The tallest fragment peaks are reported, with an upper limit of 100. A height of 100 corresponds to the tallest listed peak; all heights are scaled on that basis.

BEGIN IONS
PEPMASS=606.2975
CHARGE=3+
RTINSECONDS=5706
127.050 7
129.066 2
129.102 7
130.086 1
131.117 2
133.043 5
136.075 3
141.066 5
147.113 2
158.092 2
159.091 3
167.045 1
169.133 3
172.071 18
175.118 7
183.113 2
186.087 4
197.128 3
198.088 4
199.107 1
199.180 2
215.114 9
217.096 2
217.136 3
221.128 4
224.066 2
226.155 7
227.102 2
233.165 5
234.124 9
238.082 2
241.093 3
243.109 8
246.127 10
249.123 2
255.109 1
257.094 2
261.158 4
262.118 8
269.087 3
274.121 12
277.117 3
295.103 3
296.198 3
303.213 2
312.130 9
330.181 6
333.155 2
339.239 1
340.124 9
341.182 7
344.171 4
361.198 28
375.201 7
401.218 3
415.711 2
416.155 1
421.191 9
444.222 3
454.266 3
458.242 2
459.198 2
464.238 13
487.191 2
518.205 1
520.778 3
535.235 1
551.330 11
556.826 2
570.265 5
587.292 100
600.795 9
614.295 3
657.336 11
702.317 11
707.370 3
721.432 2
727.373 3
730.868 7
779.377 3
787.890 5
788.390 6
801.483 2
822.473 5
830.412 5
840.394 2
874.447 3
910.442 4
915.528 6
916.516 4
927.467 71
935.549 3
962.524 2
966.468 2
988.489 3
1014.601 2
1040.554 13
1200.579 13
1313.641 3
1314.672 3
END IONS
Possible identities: {"GGGANFLC[Carbamidomethyl]LPKDPEWR": 0.99}
Mods: carbamidomethylation on C8; Calculated mass: 1815.8726 Da; Error: -1.1 ppm; Observed mass: 1815.871 Da
Fragment assignments:
int(GA)	129.066
imm C(cam)	133.043
y1-NH3	158.092
imm W	159.091
b3	172.071
y1	175.118
int(AN)	186.087
int(PE-CO)	199.107
a4	215.114
int(PK)	226.155
int(PE)	227.102
int(FL-CO)	233.165
int(NF-CO)	234.124
b4	243.109
int(LC[Carbamidomethyl]-CO)	246.127
int(FL)	261.158
int(NF)	262.118
int(LC[Carbamidomethyl])	274.121
int(ANF)	333.155
int(LPK)	339.239
b5-NH3	340.124
int(PKD)	341.182
y2-NH3	344.171
y2	361.198
int(NFL)	375.201
y6^2	415.711
int(FLC[Carbamidomethyl])	421.191
int(LPKD)	454.266
y7^2	464.238
b6-NH3	487.191
y8^2	520.778
int(NFLC[Carbamidomethyl])	535.235
y4-NH3	570.265
y4	587.292
y9^2	600.795
y10^2	657.336
y5	702.317
y11^2	730.868
y12-NH3^2	779.377
y12^2	787.890
y12^2 13C	788.390
y6	830.412
y7-NH3	910.442
y7	927.467
y8	1040.554
y9	1200.579

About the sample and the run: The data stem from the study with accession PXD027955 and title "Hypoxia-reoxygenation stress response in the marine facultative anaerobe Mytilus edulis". Sampled organism(s): Mytilus edulis. Experimental condition: material: digestive gland mitochondria; extract: phosphoprotein enrichment; treatment: hypoxia-reoxygenation (10 min anoxia, 15 min reoxygenation). Protease for the digest: trypsin. MS used: Q Exactive.